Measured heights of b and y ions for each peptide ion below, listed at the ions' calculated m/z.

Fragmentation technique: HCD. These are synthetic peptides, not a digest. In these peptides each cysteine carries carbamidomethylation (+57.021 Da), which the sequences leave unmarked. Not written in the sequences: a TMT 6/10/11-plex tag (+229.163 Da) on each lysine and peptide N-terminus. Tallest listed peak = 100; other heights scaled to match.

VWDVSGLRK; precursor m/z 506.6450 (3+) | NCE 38
323.234 <1> (y3++),
329.239 <21> (b1),
351.745 <3> (y4++),
376.276 <23> (y1),
395.261 <4> (y5++),
444.795 <100> (y6++),
502.309 <6> (y7++),
571.830 <5> (b8++),
595.348 <29> (y8++),
630.345 <77> (b3),
729.413 <8> (b4),
789.514 <2> (y5),
816.445 <3> (b5),
873.467 <7> (b6),
888.583 <2> (y6),
1189.689 <2> (y8)

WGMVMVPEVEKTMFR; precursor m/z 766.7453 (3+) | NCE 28
175.119 <45> (y1),
416.250 <27> (b1),
456.270 <27> (y5++),
473.271 <9> (b2),
570.326 <45> (y7++),
604.311 <36> (b3),
683.374 <82> (y9++),
703.380 <73> (b4),
732.908 <18> (y10++),
798.428 <18> (y11++),
834.420 <100> (b5),
847.962 <18> (y12++),
911.533 <9> (y5),
913.482 <9> (y13++),
933.489 <64> (b6),
941.993 <36> (y14++),
989.024 <18> (b13++),
1040.576 <18> (y6),
1062.558 <27> (b14++),
1159.584 <9> (b8),
1365.740 <100> (y9),
1464.808 <9> (y10),
1595.849 <9> (y11)

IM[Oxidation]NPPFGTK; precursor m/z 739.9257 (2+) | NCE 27
343.254 <88> (b1),
376.276 <38> (y1),
438.263 <38> (y6++),
490.290 <38> (b2),
534.345 <25> (y3),
604.333 <100> (b3),
778.466 <38> (y5),
875.519 <100> (y6),
989.562 <12> (y7),
1136.597 <12> (y8)